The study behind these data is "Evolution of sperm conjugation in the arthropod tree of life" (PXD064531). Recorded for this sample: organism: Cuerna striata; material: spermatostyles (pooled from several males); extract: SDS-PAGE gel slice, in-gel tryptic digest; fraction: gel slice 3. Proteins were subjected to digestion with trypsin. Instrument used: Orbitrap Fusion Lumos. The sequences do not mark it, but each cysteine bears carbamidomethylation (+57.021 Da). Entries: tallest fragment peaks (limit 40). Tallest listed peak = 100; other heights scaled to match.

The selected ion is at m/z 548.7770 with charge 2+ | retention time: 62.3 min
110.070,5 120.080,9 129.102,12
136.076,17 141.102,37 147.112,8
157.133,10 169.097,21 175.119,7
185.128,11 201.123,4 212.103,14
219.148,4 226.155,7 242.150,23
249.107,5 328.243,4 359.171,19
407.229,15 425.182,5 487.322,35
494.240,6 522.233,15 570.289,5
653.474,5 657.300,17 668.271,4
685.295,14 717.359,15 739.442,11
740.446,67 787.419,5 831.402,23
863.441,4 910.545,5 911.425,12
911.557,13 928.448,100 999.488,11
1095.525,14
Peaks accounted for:
147.112	y1
407.229	y3
570.289	y4
717.359	y5
831.402	y6
928.448	y7
999.488	y8
169.097	b2
129.102	y1-H2O
226.155	y2-H2O
911.425	y7-NH3
141.102	a2
212.103	int PN
359.171	int PNF
425.182	int NFY
522.233	int PNFY
685.295	int PNFYY
120.080	immonium F
136.076	immonium Y
Top hit: PAPNFYYPK - 99%
Mods: none
Calculated mass: 1095.5389 Da
Error: +0.5 ppm
Explained intensity: 58%
Cleavages seen: 7 of 8
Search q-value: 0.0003
Precursor neutral mass: 1095.539 Da